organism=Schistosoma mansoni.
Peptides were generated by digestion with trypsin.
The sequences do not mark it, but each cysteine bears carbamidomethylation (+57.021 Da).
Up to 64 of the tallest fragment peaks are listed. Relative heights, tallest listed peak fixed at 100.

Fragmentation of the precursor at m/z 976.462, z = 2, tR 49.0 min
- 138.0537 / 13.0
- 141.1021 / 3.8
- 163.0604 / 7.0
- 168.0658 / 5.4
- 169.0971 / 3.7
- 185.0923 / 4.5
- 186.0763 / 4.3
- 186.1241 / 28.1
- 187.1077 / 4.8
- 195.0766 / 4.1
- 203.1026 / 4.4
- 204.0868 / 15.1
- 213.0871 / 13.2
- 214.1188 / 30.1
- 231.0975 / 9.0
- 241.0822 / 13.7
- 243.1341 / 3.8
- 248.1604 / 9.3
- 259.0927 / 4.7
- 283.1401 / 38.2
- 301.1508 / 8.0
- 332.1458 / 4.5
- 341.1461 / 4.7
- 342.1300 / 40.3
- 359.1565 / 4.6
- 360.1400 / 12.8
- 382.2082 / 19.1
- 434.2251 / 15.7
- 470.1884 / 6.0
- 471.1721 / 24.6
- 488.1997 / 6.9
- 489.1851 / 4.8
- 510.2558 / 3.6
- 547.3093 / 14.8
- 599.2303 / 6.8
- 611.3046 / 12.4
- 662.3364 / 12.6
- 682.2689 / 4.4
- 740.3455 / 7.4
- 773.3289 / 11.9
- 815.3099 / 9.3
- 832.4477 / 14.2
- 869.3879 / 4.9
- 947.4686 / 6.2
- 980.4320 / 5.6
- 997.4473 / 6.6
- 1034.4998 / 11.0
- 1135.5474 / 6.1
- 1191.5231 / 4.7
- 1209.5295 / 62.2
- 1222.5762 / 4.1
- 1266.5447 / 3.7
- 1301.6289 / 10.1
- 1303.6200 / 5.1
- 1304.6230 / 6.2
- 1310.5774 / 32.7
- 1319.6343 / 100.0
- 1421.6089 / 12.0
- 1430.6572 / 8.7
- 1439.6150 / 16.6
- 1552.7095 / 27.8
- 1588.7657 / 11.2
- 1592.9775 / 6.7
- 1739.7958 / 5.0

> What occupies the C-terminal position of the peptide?
Lysine, i.e. K.

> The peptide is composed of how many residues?
Its length is 17 residues.

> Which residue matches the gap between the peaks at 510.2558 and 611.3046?
gap=101.0488; residue=threonine (T); residue mass=101.0477

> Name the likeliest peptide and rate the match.
#1 NVSVIETPDQEETDFTK: secure

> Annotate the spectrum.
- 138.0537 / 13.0 n/a
- 141.1021 / 3.8 n/a
- 163.0604 / 7.0 n/a
- 168.0658 / 5.4 n/a
- 169.0971 / 3.7 n/a
- 185.0923 / 4.5 n/a
- 186.0763 / 4.3 n/a
- 186.1241 / 28.1 a2
- 187.1077 / 4.8 n/a
- 195.0766 / 4.1 n/a
- 203.1026 / 4.4 n/a
- 204.0868 / 15.1 n/a
- 213.0871 / 13.2 n/a
- 214.1188 / 30.1 b2
- 231.0975 / 9.0 n/a
- 241.0822 / 13.7 n/a
- 243.1341 / 3.8 n/a
- 248.1604 / 9.3 y2
- 259.0927 / 4.7 n/a
- 283.1401 / 38.2 b3-H2O
- 301.1508 / 8.0 b3
- 332.1458 / 4.5 n/a
- 341.1461 / 4.7 internal PDQ
- 342.1300 / 40.3 internal EET-H2O
- 359.1565 / 4.6 n/a
- 360.1400 / 12.8 internal EET
- 382.2082 / 19.1 b4-H2O
- 434.2251 / 15.7 n/a
- 470.1884 / 6.0 internal PDQE
- 471.1721 / 24.6 n/a
- 488.1997 / 6.9 internal QEET
- 489.1851 / 4.8 n/a
- 510.2558 / 3.6 y4
- 547.3093 / 14.8 n/a
- 599.2303 / 6.8 internal PDQEE
- 611.3046 / 12.4 y5
- 662.3364 / 12.6 n/a
- 682.2689 / 4.4 n/a
- 740.3455 / 7.4 y6
- 773.3289 / 11.9 n/a
- 815.3099 / 9.3 n/a
- 832.4477 / 14.2 n/a
- 869.3879 / 4.9 y7
- 947.4686 / 6.2 n/a
- 980.4320 / 5.6 n/a
- 997.4473 / 6.6 y8
- 1034.4998 / 11.0 n/a
- 1135.5474 / 6.1 n/a
- 1191.5231 / 4.7 y10-H2O
- 1209.5295 / 62.2 y10
- 1222.5762 / 4.1 n/a
- 1266.5447 / 3.7 n/a
- 1301.6289 / 10.1 n/a
- 1303.6200 / 5.1 n/a
- 1304.6230 / 6.2 n/a
- 1310.5774 / 32.7 y11
- 1319.6343 / 100.0 n/a
- 1421.6089 / 12.0 y12-H2O
- 1430.6572 / 8.7 n/a
- 1439.6150 / 16.6 y12
- 1552.7095 / 27.8 y13
- 1588.7657 / 11.2 n/a
- 1592.9775 / 6.7 n/a
- 1739.7958 / 5.0 n/a

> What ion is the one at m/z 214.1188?
That peak, m/z 214.1188, is b2: the first 2 residues (NV), charge 1+.

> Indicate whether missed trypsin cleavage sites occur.
Missed cleavages: none.

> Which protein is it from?
Thiamine diphosphokinase (A0A3Q0KE41), residues 86 to 102; it is shared, with other genes numbering 1.

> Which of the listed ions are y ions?
y2, y4, y5, y6, y7, y8, y10, y11, y12 and y13.